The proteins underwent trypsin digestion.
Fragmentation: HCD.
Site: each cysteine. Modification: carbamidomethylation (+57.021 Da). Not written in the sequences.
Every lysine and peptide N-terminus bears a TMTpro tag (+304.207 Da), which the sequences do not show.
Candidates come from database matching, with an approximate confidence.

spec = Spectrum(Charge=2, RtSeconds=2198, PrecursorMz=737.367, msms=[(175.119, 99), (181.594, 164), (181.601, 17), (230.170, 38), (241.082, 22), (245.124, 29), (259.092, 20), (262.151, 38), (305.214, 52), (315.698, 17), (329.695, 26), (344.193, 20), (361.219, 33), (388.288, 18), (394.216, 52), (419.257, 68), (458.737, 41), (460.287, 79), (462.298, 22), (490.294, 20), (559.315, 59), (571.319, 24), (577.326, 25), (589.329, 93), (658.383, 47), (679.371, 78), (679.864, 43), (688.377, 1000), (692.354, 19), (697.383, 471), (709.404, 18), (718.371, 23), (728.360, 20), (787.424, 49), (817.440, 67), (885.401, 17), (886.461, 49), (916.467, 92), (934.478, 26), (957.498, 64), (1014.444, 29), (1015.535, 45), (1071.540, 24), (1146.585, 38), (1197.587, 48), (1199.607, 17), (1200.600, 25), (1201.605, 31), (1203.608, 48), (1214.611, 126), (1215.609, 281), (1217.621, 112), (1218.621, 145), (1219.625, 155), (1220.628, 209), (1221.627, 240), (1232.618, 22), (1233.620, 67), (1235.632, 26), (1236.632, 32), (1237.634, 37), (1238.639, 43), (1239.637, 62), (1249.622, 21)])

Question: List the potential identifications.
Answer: NAS(+79.97)VEEVVSR
Reliability: high

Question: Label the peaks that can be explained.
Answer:
688.377 → parent-H3PO4^2
175.119 → y1
589.329 → y5
916.467 → b6-H3PO4
460.287 → y4
419.257 → b1
817.440 → y7
957.498 → y9-H3PO4
559.315 → b3-H3PO4
305.214 → intact tag
787.424 → b5-H3PO4
886.461 → y8-H3PO4
658.383 → b4-H3PO4
1015.535 → b7-H3PO4
262.151 → y2
361.219 → y3
245.124 → y2-NH3
1014.444 → b6
571.319 → y5-H2O
718.371 → y6
462.298 → a2
241.082 → internal-EE-H2O
728.360 → parent-H2O^2
259.092 → internal-EE
490.294 → b2
344.193 → y3-NH3
885.401 → b5